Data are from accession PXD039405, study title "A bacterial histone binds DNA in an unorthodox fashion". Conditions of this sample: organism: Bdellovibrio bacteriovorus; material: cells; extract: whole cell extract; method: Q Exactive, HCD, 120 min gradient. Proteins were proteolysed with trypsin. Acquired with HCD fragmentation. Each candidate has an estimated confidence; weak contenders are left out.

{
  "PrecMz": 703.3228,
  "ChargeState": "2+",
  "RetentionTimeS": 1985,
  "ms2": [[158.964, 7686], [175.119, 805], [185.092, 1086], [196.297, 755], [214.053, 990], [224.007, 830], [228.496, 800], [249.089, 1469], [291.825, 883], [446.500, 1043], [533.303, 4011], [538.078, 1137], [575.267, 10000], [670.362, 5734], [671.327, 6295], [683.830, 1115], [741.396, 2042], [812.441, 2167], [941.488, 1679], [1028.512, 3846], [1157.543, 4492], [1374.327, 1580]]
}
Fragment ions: 175.119: y1, 533.303: y5, 670.362: y6, 741.396: y7, 812.441: y8, 941.488: y9, 1028.512: y10, 1157.543: y11, 249.089: b2, 185.092: b2-CH4SO, 671.327: parent-CH4SO++
Leading candidate: TM[+15.9949]ESEAAHGTVTR (near certain, 99%)
Elemental formula: C55H92N18O23S; Theoretical neutral mass: 1404.6303 Da; Error: +0.5 ppm; Precursor neutral mass: 1404.631 Da; Residues the ladder does not order: T1-M2, G9-T12